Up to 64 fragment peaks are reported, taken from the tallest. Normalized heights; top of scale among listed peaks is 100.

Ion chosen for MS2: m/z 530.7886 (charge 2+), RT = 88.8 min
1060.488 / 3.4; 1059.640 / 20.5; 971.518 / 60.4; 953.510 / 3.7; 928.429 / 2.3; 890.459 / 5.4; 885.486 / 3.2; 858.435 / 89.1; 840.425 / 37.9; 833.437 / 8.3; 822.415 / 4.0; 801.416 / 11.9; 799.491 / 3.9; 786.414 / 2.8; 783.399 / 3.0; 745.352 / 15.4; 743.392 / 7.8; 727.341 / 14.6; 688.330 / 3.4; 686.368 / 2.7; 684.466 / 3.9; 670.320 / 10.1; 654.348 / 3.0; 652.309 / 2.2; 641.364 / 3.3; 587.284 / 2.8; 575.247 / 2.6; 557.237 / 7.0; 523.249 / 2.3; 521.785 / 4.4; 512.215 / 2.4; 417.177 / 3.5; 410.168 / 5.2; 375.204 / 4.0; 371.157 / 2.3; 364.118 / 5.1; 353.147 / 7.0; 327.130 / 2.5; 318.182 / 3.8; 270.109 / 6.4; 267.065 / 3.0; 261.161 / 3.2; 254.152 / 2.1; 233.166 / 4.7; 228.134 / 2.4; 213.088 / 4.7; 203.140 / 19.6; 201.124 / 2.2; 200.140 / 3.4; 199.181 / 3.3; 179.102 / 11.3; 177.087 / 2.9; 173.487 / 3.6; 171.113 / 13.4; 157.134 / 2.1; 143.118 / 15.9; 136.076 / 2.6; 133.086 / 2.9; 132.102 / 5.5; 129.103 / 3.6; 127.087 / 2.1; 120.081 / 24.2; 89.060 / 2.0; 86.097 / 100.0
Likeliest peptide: AVFGPDGTLLA
Estimated confidence: 0.98
Other candidates: none found
Modified residues: none; Calculated monoisotopic mass: 1059.5601 Da; Error: +2.4 ppm; Matched intensity: 71%; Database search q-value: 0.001; From protein: Omega-amidase NIT2 (NIT2, Q9NQR4)
Peaks accounted for: 86.097 -> L/I immonium | 858.435 -> b9 | 971.518 -> b10 | 840.425 -> b9-H2O | 120.081 -> F immonium | 203.140 -> y2 | 143.118 -> a2 | 745.352 -> b8 | 727.341 -> b8-H2O | 171.113 -> b2 | 743.392 -> y8 | 270.109 -> int. GPD | 890.459 -> y9 | 213.088 -> int. PD | 521.785 -> precursor-H2O(2+) | 375.204 -> b4 | 318.182 -> b3 | 953.510 -> b10-H2O | 417.177 -> int. FGPD | 587.284 -> b6 | 686.368 -> y7 | 327.130 -> int. GPDG | 371.157 -> int. PDGT

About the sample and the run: The sample was taken from Homo sapiens. Conditions of this sample: run type: fraction series; strain: SK-N-MC expressing HLA-A*02:01; material: cells; health: Ewing sarcoma; treatment: untreated; extract: HLA class I peptides (bb7.2 immunoprecipitation); fraction: 5. Measurement was carried out with no protease digestion. Which instrument? Orbitrap Fusion.